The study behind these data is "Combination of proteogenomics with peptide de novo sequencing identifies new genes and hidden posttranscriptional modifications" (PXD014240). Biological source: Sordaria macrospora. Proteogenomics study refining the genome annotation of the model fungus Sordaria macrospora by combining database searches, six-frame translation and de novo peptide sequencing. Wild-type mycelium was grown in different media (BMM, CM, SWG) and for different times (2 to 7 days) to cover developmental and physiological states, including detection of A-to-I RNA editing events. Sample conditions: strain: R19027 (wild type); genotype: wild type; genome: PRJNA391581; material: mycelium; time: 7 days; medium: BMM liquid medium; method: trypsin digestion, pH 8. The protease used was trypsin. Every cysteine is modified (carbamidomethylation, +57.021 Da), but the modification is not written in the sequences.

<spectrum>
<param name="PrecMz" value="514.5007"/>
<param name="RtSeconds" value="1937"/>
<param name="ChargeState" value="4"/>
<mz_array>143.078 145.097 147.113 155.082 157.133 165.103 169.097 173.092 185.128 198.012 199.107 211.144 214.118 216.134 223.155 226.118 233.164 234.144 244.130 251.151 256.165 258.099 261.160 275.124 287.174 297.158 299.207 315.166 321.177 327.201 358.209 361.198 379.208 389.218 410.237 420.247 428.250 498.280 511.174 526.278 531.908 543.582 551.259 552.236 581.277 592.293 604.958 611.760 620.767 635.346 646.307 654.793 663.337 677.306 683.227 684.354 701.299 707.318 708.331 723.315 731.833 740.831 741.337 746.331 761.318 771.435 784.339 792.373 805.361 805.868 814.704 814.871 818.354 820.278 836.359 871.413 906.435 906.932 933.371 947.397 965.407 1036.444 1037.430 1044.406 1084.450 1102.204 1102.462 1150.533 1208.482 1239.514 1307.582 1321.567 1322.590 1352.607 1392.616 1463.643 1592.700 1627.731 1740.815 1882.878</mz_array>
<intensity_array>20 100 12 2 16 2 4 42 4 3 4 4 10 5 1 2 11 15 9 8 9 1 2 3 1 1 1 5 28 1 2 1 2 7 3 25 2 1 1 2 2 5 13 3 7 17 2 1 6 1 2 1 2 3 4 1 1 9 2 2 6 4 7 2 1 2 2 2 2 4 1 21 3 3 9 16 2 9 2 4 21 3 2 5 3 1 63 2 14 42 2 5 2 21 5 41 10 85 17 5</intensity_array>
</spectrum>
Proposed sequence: TAAALFQLHHEEDGDVSSK (confidence 0.99)
Elemental formula: C88H135N25O32
Theoretical neutral mass: 2053.9705 Da
Precursor error: +1.6 ppm
Bonds covered: 16 of 18
From protein: DSBA-like thioredoxin domain-containing protein (SMACR_03660, A0A8S8ZWD3)
Residues: 128-146
Species: Sordaria macrospora
Order not fixed by the main ion series: T1-A2, G14-D15
Fragment ions:
145.097,a(2)
1627.731,y(14)
1102.462,y(10)
1239.514,y(11)
173.092,b(2)
1463.643,y(13)-NH3
321.177,y(3)
420.247,y(4)
965.407,y(9)
1352.607,y(12)
1740.815,y(15)
592.293,y(6)
157.133,internal-AL-CO
234.144,y(2)
147.113,y(1)
233.164,internal-LF-CO
214.118,internal-AAA
836.359,y(8)
256.165,internal-AAL
244.130,b(3)
707.318,y(7)
251.151,internal-LH
389.218,internal-LFQ
731.833,y(13)-H2O^2
216.134,a(3)
315.166,b(4)
1882.878,y(17)
185.128,internal-AL
947.397,y(9)-H2O
740.831,y(13)^2
275.124,internal-HH
818.354,y(8)-H2O
410.237,b(5)-H2O
1084.450,y(10)-H2O
526.278,internal-FQLH
261.160,internal-LF
428.250,b(5)
906.435,y(16)^2
155.082,b(2)-H2O
805.361,y(14)-H2O^2
226.118,b(3)-H2O
379.208,internal-QLH
297.158,b(4)-H2O
511.174,internal-HEED
327.201,internal-AAAL
223.155,internal-LH-CO
611.760,y(11)-NH3^2